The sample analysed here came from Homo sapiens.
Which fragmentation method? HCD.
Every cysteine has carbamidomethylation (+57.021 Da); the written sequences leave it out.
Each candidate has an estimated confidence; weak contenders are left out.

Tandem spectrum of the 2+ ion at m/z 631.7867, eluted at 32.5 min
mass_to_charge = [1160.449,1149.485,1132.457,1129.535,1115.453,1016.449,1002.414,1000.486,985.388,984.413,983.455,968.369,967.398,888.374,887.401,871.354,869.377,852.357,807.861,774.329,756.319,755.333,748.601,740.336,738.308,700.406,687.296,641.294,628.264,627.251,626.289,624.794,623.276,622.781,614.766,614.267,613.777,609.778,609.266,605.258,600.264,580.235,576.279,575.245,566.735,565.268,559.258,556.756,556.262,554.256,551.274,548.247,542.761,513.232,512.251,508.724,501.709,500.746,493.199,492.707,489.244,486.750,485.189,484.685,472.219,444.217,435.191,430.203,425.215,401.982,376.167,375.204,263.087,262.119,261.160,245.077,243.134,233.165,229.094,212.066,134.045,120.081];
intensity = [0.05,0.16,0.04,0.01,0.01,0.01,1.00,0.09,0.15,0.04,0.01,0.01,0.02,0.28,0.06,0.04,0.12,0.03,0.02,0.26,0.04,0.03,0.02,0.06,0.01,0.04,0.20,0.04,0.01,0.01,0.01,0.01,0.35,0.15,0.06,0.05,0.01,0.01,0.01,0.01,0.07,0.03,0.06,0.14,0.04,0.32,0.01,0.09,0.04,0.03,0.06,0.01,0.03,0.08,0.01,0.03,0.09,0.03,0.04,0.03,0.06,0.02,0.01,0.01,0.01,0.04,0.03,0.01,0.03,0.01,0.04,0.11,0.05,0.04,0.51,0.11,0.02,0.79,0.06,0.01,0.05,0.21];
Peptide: LFNNSSSHLED (high)
Elemental formula: C53H79N15O21 | Intensity explained: 84% | Neutral mass: 1261.559 Da | Order not shown by the fragments: none
Ion assignments:
120.081: Imm-F
134.045: y1
229.094: int. NN
233.165: a2
243.134: int. LE
245.077: y2-18
261.160: b2
262.119: int. FN
263.087: y2
375.204: b3
425.215: int. SSHL
472.219: b4-17
489.244: b4
492.707: y9-18^2
493.199: y9-17^2
500.746: b9^2
501.709: y9^2
513.232: y4
556.262: b10-18^2
556.756: b10-17^2
559.258: b5-17
565.268: b10^2
566.735: y10-17^2
575.245: y10^2
576.279: b5
600.264: y5
622.781: prec-18^2
623.276: prec-17^2
687.296: y6
756.319: y7-18
774.329: y7
887.401: b8
888.374: y8
983.455: b9-17
984.413: y9-18
985.388: y9-17
1000.486: b9
1002.414: y9
1129.535: b10
1132.457: y10-17
1149.485: y10